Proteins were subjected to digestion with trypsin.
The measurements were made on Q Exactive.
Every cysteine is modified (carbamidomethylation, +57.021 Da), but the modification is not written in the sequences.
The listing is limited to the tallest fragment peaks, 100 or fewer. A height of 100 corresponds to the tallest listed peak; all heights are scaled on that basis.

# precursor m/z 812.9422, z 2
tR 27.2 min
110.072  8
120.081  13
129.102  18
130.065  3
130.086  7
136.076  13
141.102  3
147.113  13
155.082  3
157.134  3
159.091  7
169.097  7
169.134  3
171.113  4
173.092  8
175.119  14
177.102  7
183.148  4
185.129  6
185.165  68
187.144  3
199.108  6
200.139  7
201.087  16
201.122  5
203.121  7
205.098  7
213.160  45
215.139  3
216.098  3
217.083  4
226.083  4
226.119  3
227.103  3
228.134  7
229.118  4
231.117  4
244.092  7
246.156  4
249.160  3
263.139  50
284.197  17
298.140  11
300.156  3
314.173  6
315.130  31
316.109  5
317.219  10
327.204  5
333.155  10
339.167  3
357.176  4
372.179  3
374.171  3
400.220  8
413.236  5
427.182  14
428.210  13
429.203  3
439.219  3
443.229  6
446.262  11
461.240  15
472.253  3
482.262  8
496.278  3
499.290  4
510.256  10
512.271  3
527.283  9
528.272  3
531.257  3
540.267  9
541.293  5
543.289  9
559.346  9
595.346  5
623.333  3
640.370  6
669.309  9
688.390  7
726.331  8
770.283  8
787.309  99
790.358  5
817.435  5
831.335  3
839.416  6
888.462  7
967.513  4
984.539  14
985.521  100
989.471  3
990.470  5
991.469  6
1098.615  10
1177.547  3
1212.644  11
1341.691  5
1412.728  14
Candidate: VIAENLPAEEIQ(+0.98)GLK
Posterior probability: 99%
Next best: -
Molecular formula: C72H121N17O25
Theoretical neutral mass: 1623.8720 Da
Error: -1.3 ppm
Explained intensity: 48%
Backbone bonds with an ion: 12 of 14
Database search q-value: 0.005
Annotated peaks:
- 147.113: y1 +K
- 317.219: y3 +GL
- 446.262: y4 +Q(+0.98)
- 559.346: y5 +I
- 688.390: y6 +E
- 817.435: y7 +E
- 888.462: y8 +A
- 985.521: y9 +P
- 1098.615: y10 +L
- 1212.644: y11 +N
- 1341.691: y12 +E
- 1412.728: y13 +A
- 213.160: b2 +VI
- 284.197: b3 +A
- 413.236: b4 +E
- 527.283: b5 +N
- 640.370: b6 +L
- 129.102: y1-H2O
- 130.086: y1-NH3
- 967.513: y9-H2O
- 541.293: y10-NH3++
- 510.256: b5-NH3
- 185.165: a2
- 499.290: a5
- 298.140: int(PAE)
- 300.156: int(IQ(+0.98)G)
- 314.173: int(IAE)
- 315.130: int(AEN)
- 339.167: int(ENL-H2O)
- 357.176: int(ENL)
- 372.179: int(EEI)
- 427.182: int(PAEE)
- 540.267: int(PAEEI)
- 669.309: int(PAEEIQ(+0.98))